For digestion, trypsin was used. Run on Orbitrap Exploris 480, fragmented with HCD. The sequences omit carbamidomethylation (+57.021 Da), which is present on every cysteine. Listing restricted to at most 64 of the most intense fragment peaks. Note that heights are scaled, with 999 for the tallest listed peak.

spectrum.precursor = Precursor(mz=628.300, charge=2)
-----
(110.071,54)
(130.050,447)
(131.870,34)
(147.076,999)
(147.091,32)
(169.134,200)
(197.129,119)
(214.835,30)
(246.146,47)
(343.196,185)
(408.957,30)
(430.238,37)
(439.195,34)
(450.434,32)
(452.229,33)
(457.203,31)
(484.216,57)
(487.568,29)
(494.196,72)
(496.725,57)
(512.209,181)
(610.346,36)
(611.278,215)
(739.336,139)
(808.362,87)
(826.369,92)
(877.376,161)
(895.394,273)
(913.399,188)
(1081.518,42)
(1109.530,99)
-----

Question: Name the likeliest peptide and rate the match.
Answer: DTASHVQSSPVQ [99%]

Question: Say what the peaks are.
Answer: Imm-H 110.071; y1-NH3 130.050; y1 147.076; PV-CO internal 169.134; PV internal 197.129; y2 246.146; y3 343.196; b9²⁺ 457.203; a5 484.216; b5-H2O 494.196; b10-H2O²⁺ 496.725; b5 512.209; b6 611.278; b7 739.336; b8-H2O 808.362; b8 826.369; b9-H2O 895.394; b9 913.399; b11 1109.530